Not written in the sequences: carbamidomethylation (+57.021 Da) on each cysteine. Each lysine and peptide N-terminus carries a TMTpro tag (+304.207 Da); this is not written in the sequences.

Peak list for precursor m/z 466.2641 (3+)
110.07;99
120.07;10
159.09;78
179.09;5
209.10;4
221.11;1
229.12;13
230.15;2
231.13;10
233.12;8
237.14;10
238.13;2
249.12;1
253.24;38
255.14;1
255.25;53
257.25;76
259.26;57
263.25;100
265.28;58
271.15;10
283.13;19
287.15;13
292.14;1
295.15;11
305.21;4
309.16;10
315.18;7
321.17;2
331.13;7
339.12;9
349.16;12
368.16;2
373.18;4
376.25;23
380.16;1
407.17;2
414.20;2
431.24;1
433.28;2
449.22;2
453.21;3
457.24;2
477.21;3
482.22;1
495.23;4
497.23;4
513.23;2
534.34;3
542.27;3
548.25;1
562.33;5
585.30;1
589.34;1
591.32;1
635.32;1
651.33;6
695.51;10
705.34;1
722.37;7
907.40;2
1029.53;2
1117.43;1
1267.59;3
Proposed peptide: not identified
Neutral mass: 1395.770 Da

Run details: The sample derives from Cricetulus griseus. The study examines how S-sulfocysteine, a cysteine derivative used in feeds, is taken up and metabolized by antibody-producing CHO-K1 GS cells during a fed-batch process. Cells fed cysteine or S-sulfocysteine were sampled over culture days for metabolomics and TMT-based proteomics. These runs are high-pH fractions of one TMT-multiplexed day-10 proteome sample. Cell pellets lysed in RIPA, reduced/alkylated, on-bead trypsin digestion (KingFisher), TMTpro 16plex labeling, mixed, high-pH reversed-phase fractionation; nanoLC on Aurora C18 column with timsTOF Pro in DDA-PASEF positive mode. Sample conditions: run type: fraction series; strain: CHO-K1 GS; material: cells; extract: tryptic peptides, high pH reversed-phase fraction; fraction: fraction 4. Protease: trypsin. The peptides were measured on timsTOF Pro.